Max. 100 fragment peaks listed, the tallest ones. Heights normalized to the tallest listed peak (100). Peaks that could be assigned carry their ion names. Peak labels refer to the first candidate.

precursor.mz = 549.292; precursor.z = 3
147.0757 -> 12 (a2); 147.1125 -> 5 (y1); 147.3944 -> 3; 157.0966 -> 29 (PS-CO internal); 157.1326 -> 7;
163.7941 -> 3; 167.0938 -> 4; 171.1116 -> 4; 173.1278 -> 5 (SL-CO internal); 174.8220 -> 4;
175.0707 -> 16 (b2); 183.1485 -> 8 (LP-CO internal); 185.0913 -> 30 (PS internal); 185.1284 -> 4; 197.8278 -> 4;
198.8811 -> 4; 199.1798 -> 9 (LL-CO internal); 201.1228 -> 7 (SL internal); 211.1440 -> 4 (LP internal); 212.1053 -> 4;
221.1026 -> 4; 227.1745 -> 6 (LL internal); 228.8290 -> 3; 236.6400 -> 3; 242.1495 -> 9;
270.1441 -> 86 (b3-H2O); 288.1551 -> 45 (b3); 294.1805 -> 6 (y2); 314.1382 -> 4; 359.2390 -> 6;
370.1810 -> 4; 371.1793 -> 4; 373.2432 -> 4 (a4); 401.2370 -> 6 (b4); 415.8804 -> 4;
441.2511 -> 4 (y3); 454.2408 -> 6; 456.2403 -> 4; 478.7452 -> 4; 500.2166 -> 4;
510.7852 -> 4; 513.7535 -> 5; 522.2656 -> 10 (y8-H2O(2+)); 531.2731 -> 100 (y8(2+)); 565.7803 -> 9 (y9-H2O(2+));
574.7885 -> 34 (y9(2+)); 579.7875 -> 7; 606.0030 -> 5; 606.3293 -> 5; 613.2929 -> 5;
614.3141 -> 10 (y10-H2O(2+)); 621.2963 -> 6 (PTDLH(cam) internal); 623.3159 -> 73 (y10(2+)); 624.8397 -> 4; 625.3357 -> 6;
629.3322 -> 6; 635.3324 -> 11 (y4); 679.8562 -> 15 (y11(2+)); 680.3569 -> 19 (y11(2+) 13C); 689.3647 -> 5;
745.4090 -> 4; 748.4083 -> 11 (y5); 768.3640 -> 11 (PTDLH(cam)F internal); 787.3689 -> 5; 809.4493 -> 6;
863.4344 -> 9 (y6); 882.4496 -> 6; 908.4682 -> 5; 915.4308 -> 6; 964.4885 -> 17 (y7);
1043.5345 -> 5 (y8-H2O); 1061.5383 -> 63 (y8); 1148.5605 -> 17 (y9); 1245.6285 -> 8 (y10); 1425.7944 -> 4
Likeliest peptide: SSLLPSPTDLH(cam)FFK
Conf.: highly likely
Molecular formula: C77H116N18O22; Matched intensity: 79%; Bond coverage: 12 of 13; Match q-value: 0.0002

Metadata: The biological source of the sample is Arabidopsis thaliana. The peptides result from digestion with trypsin.